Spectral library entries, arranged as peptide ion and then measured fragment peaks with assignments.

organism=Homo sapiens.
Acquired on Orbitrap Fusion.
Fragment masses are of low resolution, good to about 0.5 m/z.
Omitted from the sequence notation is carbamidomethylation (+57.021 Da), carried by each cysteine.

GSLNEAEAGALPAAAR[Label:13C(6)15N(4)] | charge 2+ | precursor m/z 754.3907
  129.12: 44
  130.06: 19
  136.02: 30
  137.05: 23
  155.11: 27
  173.14: 27
  175.12: 21
  183.11: 26
  185.11: 40 = y1
  199.09: 20
  200.12: 23
  201.13: 56
  211.11: 15
  226.12: 14
  228.14: 16
  229.09: 20
  240.13: 22 = b3-H2O
  244.05: 28
  256.13: 21 = y2
  257.04: 15
  258.15: 15 = b3
  309.19: 15 = y3-H2O
  311.13: 15
  312.16: 16
  315.18: 14
  327.17: 15 = y3
  329.14: 14
  340.16: 21
  355.18: 15 = b4-NH3
  411.22: 16
  495.34: 64 = y5
  496.35: 15 = y5 isotope
  608.42: 28 = y6
  679.49: 23 = y7
  736.47: 90 = y8
  737.43: 29 = y8 isotope
  807.49: 80 = y9
  808.45: 35 = y9 isotope
  823.43: 36
  824.37: 17
  853.46: 16
  854.36: 16
  866.50: 20
  936.50: 100 = y10
  937.51: 36 = y10 isotope
  974.49: 18
  975.56: 25
  976.47: 18
  981.48: 53
  1007.53: 69 = y11
  1008.54: 33 = y11 isotope
  1016.48: 19
  1017.48: 24
  1049.58: 16
  1080.50: 25
  1136.60: 26 = y12
  1151.55: 19
  1178.60: 15
  1179.57: 17
  1180.47: 27
  1250.61: 14 = y13
  1251.55: 15
  1280.60: 17
  1307.62: 17
Estimated probability: 99%

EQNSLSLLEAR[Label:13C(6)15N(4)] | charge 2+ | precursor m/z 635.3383
  120.07: 14
  129.06: 32
  136.06: 9
  147.06: 13
  167.08: 9 = y1-H2O
  173.09: 17
  183.09: 8
  184.08: 8
  185.14: 28 = y1
  187.11: 7
  201.11: 14
  202.05: 12
  212.15: 11
  223.03: 8
  230.08: 9 = a2
  240.11: 33 = b2-H2O
  241.04: 13
  242.12: 8
  243.11: 7
  244.14: 9
  256.13: 34 = y2
  258.10: 13 = b2
  311.16: 13
  313.05: 15
  314.14: 9
  329.15: 7
  337.13: 9
  354.09: 11 = b3-H2O
  363.19: 8
  379.20: 7
  381.22: 41
  382.18: 8
  385.21: 19 = y3
  413.23: 8
  423.13: 34
  424.18: 14
  441.18: 20 = b4-H2O
  442.21: 8
  496.24: 9
  498.32: 28 = y4
  500.33: 10
  509.22: 7
  587.33: 14
  611.32: 31 = y5
  612.28: 10 = y5 isotope
  697.39: 12
  698.40: 100 = y6
  699.41: 31 = y6 isotope
  715.35: 17
  811.47: 35 = y7
  812.45: 13 = y7 isotope
  825.33: 25
  826.39: 16
  828.45: 30
  829.44: 14
  898.46: 28 = y8
  899.47: 16 = y8 isotope
  941.49: 17
  942.49: 8
  995.48: 8 = y9-NH3
  1012.51: 52 = y9
  1013.50: 27 = y9 isotope
  1025.47: 16
  1026.44: 11
Estimated probability: 99%

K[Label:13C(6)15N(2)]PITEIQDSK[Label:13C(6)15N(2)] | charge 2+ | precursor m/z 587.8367
  120.11: 32
  129.10: 40
  130.13: 13
  136.12: 41
  137.09: 100 = y1-H2O
  147.08: 11
  155.09: 29 = y1
  167.18: 12
  183.16: 41
  185.15: 45
  186.11: 11
  187.13: 12
  211.15: 14
  213.15: 13
  216.13: 13 = b2-H2O
  224.21: 17
  231.16: 14
  234.15: 16 = b2
  242.19: 72 = y2
  264.11: 24
  282.18: 17
  312.12: 13
  321.30: 11
  329.23: 28 = b3-H2O
  341.26: 23
  344.17: 12
  347.24: 19 = b3
  357.20: 27 = y3
  441.27: 21
  467.28: 12 = y4-H2O or b8++
  468.27: 12 = y4-NH3
  485.25: 19 = y4
  500.24: 48
  519.73: 17
  535.27: 11
  554.40: 14
  560.27: 22 = b5-NH3
  577.30: 16 = b5
  578.65: 50 = parent-H2O++
  579.29: 43
  598.34: 22 = y5
  615.31: 19
  657.24: 13
  664.35: 12
  675.22: 35
  676.16: 18
  690.44: 15 = b6
  727.36: 16 = y6
  734.38: 18
  752.91: 15
  793.28: 12
  797.37: 11
  828.44: 63 = y7
  829.41: 31 = y7 isotope
  893.33: 23
  894.38: 23
  933.48: 21 = b8
  934.45: 21
  941.44: 28 = y8
  942.45: 20 = y8 isotope
  1008.35: 11
  1020.50: 11 = b9
  1038.53: 66 = y9
  1039.53: 44 = y9 isotope
Estimated probability: 99%

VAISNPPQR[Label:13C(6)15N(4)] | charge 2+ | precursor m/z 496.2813
  110.13: 12
  120.12: 21
  129.11: 6
  136.15: 15
  137.15: 48
  143.15: 31 = a2
  155.09: 25
  157.10: 13
  169.04: 7
  171.09: 41 = b2
  175.11: 6
  183.19: 13
  185.14: 20 = y1
  187.08: 7
  201.11: 7
  202.11: 6
  223.11: 6
  254.11: 16 = y4++
  268.20: 8
  272.14: 6
  278.42: 8
  283.12: 6
  284.19: 6 = b3
  294.19: 8
  297.14: 6
  313.16: 7 = y2
  327.30: 6
  341.20: 7
  353.21: 6 = b4-H2O
  392.20: 6 = y3-H2O
  410.24: 15 = y3
  444.21: 9
  459.20: 7
  480.30: 7
  488.31: 7
  489.24: 25 = y4-H2O
  506.54: 10
  507.32: 92 = y4
  508.26: 17 = y4 isotope
  556.30: 8
  593.36: 7
  621.30: 30 = y5
  622.35: 6 = y5 isotope
  626.39: 6
  657.38: 6
  692.41: 6
  696.33: 15
  697.34: 7
  707.30: 6
  708.33: 100 = y6
  709.34: 30 = y6 isotope
  724.33: 25
  725.36: 11
  741.35: 11
  742.36: 7
  782.37: 16
  809.40: 14
  810.41: 8
  821.47: 41 = y7
  822.43: 19 = y7 isotope
  837.44: 9
  892.44: 22 = y8
  893.44: 12 = y8 isotope
  895.44: 8
Estimated probability: 99%

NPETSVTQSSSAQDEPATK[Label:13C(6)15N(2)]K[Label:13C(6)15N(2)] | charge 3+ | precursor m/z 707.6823
  185.16: 23
  195.09: 46 = b2-NH3
  212.06: 40 = b2
  213.04: 17
  227.04: 20
  230.05: 20
  244.10: 25
  252.12: 19
  270.05: 17
  272.18: 29
  282.10: 26
  324.02: 27 = b3-NH3
  341.19: 20 = b3
  381.23: 16
  392.20: 23 = y3
  406.28: 32
  463.40: 23 = y4
  511.17: 17 = b5-H2O
  560.33: 100 = y5
  561.30: 19 = y5 isotope
  592.09: 20
  610.24: 29 = b6-H2O
  628.35: 17 = b6
  632.88: 29 = y12++
  635.22: 19
  644.36: 29
  649.88: 32
  653.40: 24
  669.82: 18 = y19+++
  671.31: 30
  676.75: 16
  688.46: 23
  689.42: 33 = y6
  690.43: 17 = y6 isotope
  697.16: 17 = y13++
  729.34: 18 = b7
  738.54: 16
  747.50: 47 = y14++
  773.49: 30
  774.73: 16
  796.93: 19 = y15++
  804.42: 48 = y7
  805.46: 21 = y7 isotope
  840.62: 22 = y16++
  879.69: 41
  880.53: 20
  891.13: 33 = y17++
  892.17: 17
  915.48: 29 = y8-NH3
  932.52: 37 = y8
  933.39: 29
  935.31: 19
  944.22: 20
  992.75: 52
  993.56: 21
  1003.48: 45 = y9
  1004.42: 19 = y9 isotope
  1087.56: 18
  1090.50: 39 = y10
  1091.50: 18 = y10 isotope
  1177.56: 34 = y11
  1178.56: 26 = y11 isotope
  1264.54: 54 = y12
  1265.60: 31 = y12 isotope
Estimated probability: 99%

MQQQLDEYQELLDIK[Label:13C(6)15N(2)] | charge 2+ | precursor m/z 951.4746
  155.17: 43 = y1
  229.18: 12
  239.20: 24
  240.17: 50
  243.15: 38 = b2-NH3
  245.14: 18
  257.18: 58
  258.18: 22
  260.18: 100 = b2
  261.13: 16
  268.28: 69 = y2
  292.18: 15
  342.26: 14
  353.22: 26
  354.24: 13
  358.22: 12
  368.20: 29
  370.23: 14 = b3-H2O
  371.20: 25 = b3-NH3
  383.29: 46 = y3
  388.23: 45 = b3
  405.26: 19
  421.22: 17
  467.25: 13
  468.22: 18
  469.24: 13
  471.25: 13
  481.27: 14
  496.39: 40 = y4
  499.21: 13 = b4-NH3
  516.26: 24 = b4
  597.27: 15
  599.31: 13
  609.46: 36 = y5
  610.42: 12 = y5 isotope
  665.31: 20
  738.49: 27 = y6
  739.43: 13 = y6 isotope
  760.32: 15
  778.33: 25
  779.35: 12
  813.63: 18
  849.45: 13
  866.50: 21 = y7
  867.54: 12 = y7 isotope
  891.36: 17
  892.35: 12
  1017.39: 12
  1029.55: 35 = y8
  1030.54: 26 = y8 isotope
  1158.60: 27 = y9
  1159.56: 22 = y9 isotope
  1273.58: 64 = y10
  1274.56: 55 = y10 isotope
  1275.57: 21
  1386.66: 47 = y11
  1387.63: 42 = y11 isotope
  1388.62: 20
  1497.65: 16
  1498.64: 14
  1514.69: 15 = y12
  1515.66: 14 = y12 isotope
  1625.68: 14
  1626.70: 14
Estimated probability: 99%